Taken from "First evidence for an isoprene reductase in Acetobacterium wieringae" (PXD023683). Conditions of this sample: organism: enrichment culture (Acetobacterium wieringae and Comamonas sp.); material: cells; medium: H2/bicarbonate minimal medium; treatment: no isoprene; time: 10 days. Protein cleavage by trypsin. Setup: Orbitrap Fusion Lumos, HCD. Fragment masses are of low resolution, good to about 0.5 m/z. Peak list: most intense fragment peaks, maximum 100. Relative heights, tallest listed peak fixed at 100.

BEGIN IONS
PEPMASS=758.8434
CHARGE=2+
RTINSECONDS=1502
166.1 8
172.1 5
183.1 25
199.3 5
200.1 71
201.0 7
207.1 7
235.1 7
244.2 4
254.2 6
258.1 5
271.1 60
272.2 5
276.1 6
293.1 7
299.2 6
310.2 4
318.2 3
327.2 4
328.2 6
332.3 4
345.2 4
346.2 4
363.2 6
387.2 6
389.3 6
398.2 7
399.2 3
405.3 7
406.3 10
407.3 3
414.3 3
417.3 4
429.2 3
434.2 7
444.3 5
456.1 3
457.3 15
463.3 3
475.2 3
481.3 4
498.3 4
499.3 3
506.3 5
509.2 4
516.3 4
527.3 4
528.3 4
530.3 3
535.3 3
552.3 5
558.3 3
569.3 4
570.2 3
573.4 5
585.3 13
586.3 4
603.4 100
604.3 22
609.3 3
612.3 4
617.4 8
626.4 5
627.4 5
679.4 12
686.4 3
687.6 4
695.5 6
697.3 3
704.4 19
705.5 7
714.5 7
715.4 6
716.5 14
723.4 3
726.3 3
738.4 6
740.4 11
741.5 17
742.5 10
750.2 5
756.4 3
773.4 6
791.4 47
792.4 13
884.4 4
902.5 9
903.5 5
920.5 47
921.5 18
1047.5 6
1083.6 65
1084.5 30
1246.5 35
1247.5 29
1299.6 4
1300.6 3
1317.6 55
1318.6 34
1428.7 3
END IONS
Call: AQAYYESTPTEEK
Est. probability: 99%
Elemental formula: C66H97N15O26 | Theoretical neutral mass: 1515.6729 Da | Precursor mass error: -0.4 ppm | Intensity explained: 69% | Cleavages seen: 11 of 12
Matched peaks: 603.4 y5 | 200.1 b2 | 1083.6 y9 | 271.1 b3 | 1317.6 y11 | 920.5 y8 | 791.4 y7 | 1246.5 y10 | 1318.6 y11 iso1 | 1084.5 y9 iso1 | 1247.5 y10 iso1 | 183.1 b2-NH3 | 604.3 y5 iso1 | 704.4 y6 | 921.5 y8 iso1 | 792.4 y7 iso1 | 585.3 y5-H2O | 406.3 a4 | 902.5 y8-H2O | 434.2 b4 | 405.3 y3 | 705.5 y6 iso1 | 276.1 y2 | 773.4 y7-H2O | 254.2 b3-NH3 | 506.3 y4 | 172.1 a2 | 417.3 b4-NH3 | 1299.6 y11-H2O | 569.3 a5 | 723.4 y12++ | 686.4 y6-H2O | 1428.7 y12-NH3 | 726.3 b6